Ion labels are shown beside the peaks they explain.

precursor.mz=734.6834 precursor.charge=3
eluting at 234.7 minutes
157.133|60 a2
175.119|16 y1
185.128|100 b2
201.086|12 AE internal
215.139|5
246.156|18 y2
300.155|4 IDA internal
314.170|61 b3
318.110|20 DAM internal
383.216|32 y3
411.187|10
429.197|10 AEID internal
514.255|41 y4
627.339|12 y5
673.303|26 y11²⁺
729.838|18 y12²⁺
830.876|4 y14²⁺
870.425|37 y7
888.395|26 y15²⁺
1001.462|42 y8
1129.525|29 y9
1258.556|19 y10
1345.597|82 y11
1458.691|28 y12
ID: IAEIDAMLSEQMNEIMHAR
Confidence: 99%
Elemental formula: C91H152N26O31S3
Mass error: +0.2 ppm
Intensity explained: 98%
Protein match: Uricase/urate oxidase (puuD, Q88IA0)
Location: 76-94
Taxon: Pseudomonas putida

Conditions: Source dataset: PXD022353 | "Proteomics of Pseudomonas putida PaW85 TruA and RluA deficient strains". The sample is from Pseudomonas putida KT2440. Experimental condition: strain: PaW85 (KT2440 isogenic); material: whole cells; genotype: wild type; medium: M9 glucose + casamino acids; time: mid-log phase. The digestion used trypsin. Mass spectrometer used: LTQ Orbitrap XL.